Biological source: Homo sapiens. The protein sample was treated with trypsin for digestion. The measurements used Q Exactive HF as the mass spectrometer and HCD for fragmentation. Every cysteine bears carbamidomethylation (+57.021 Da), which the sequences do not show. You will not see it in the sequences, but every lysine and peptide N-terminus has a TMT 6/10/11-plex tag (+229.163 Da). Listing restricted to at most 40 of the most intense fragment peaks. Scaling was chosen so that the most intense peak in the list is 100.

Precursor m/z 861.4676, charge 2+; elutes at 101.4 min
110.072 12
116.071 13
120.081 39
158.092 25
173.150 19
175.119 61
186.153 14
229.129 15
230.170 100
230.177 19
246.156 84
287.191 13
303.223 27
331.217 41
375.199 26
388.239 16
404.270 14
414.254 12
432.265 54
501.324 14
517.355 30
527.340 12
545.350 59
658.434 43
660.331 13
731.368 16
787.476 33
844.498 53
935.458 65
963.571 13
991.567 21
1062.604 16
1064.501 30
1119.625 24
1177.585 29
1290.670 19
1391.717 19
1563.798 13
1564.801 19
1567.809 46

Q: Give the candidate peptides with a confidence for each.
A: TTLLEGFAGVEEAR (confidence 99%)

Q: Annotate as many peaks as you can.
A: 120.081 Imm-F, 158.092 y1-NH3, 175.119 y1, 229.129 y2-NH3, 230.170 cleaved tag, 246.156 y2, 303.223 a1, 331.217 b1, 375.199 y3, 404.270 a2, 414.254 b2-H2O, 432.265 b2, 517.355 a3, 527.340 b3-H2O, 545.350 b3, 658.434 b4, 660.331 y6, 731.368 y7, 787.476 b5, 844.498 b6, 935.458 y9, 963.571 a7, 991.567 b7, 1062.604 b8, 1064.501 y10, 1119.625 b9, 1177.585 y11, 1290.670 y12, 1391.717 y13

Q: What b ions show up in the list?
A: b1, b2, b3, b4, b5, b6, b7, b8 and b9.

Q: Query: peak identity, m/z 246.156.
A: The peak at m/z 246.156 is assigned to y2, which represents the last 2 residues (AR), charge 1+.

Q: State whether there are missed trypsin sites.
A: Missed cleavages: none.

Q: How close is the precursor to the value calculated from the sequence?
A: The deviation from the calculated m/z of 861.4672 is +0.5 ppm.